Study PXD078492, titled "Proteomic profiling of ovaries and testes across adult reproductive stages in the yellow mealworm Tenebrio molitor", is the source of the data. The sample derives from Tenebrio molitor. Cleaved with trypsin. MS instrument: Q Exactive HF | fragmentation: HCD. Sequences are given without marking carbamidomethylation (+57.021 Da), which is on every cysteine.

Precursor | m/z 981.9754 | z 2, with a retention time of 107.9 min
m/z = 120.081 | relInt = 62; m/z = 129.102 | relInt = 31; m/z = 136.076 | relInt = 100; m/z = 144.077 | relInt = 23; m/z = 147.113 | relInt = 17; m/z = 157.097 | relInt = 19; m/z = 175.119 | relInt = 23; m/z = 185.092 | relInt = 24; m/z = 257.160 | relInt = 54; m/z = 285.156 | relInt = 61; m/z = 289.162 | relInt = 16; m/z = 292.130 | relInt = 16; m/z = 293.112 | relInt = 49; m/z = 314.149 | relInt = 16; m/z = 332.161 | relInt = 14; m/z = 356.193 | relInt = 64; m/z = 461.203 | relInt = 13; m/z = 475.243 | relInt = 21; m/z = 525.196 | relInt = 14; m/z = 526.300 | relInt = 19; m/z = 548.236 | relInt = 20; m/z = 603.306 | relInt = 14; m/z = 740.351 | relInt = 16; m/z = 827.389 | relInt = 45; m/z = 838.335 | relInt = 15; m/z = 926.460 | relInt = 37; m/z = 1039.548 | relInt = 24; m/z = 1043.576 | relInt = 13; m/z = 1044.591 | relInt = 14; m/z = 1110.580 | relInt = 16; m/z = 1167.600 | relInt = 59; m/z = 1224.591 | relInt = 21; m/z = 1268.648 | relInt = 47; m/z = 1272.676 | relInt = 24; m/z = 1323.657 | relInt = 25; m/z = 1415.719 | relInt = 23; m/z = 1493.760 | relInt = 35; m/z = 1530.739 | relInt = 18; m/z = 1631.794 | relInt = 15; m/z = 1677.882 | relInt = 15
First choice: SPFTDFTGAIVSHQWGGR
P(correct): 99%
Alternatives: none found
Molecular formula: C89H127N25O26
Precursor mass error: -1.1 ppm
Matched intensity: 46%
Bond coverage: 14 of 17
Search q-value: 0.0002
Source protein: Complex I-15 kDa (GEV33_004995, A0A8J6LM64)
Taxon: Tenebrio molitor
Labelled peaks:
mz,ion
120.081,immonium F
157.097,a2
175.119,y1
185.092,b2
289.162,y3
314.149,b3-H2O
332.161,b3
461.203,int(PFTD)
475.243,y4
548.236,b5
603.306,y5
827.389,y7
926.460,y8
1039.548,y9
1110.580,y10
1167.600,y11
1268.648,y12
1415.719,y13
1530.739,y14
1631.794,y15